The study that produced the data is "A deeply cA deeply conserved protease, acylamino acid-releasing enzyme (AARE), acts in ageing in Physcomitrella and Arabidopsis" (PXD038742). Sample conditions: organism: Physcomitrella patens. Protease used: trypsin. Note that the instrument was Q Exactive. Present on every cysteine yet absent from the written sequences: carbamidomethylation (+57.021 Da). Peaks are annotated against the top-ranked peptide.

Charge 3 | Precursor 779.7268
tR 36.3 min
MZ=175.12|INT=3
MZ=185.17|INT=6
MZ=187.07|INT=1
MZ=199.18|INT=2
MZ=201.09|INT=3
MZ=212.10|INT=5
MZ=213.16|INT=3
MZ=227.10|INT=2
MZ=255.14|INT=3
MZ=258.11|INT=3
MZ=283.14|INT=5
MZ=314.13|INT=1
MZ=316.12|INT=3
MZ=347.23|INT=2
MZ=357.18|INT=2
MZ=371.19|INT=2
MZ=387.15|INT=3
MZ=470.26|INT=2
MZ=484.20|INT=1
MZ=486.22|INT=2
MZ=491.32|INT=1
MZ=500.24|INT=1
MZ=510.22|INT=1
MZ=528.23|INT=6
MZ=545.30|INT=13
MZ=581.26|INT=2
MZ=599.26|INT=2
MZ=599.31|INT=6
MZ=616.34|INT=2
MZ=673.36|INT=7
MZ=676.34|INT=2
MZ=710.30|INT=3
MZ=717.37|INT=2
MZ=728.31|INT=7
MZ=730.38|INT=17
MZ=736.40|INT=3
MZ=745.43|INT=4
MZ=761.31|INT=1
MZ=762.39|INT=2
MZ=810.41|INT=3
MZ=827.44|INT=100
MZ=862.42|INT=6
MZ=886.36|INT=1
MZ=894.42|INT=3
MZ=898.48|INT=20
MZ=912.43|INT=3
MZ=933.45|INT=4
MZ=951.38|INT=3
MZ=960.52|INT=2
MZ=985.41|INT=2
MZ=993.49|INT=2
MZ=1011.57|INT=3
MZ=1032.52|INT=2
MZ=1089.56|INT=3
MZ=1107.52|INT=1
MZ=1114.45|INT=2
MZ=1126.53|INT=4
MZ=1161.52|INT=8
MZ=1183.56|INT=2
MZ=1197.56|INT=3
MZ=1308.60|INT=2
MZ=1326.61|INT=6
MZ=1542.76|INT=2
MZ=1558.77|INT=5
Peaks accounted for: 175.12 = y1 +R, 545.30 = y5, 616.34 = y6 +A, 673.36 = y7 +G, 730.38 = y8 +G, 827.44 = y9 +P, 898.48 = y10 +A, 213.16 = b2 +VI, 470.26 = b5 +EGA, 599.31 = b6 +E, 912.43 = b9 +PES, 1126.53 = b11 +VD, 1197.56 = b12 +A, 1326.61 = b13 +E, 810.41 = y9-17, 894.42 = b9-18, 993.49 = b10-18, 1308.60 = b13-18, 185.17 = a2, 187.07 = int(EG), 201.09 = int(AE), 212.10 = int(PGG), 227.10 = int(EP), 258.11 = int(EGA), 283.14 = int(APGG), 314.13 = int(PES), 316.12 = int(DAE), 371.19 = int(IEGA), 387.15 = int(EGAE), 528.23 = int(PESVD)
Likeliest peptide: VIEGAEPESVDAEIAPGGAPVSSR
ID confidence: 99%
Competing matches: none
Theoretical neutral mass: 2336.1496 Da
Share of listed intensity explained: 72%
Bond coverage: 14 of 23
Source protein: K Homology domain-containing protein (LOC112291554, A0A7I4AT03)
Neutral mass: 2336.159 Da
Order taken from the database: V1-I2, E3-A5, P7-S9, V10-D11, P20-S23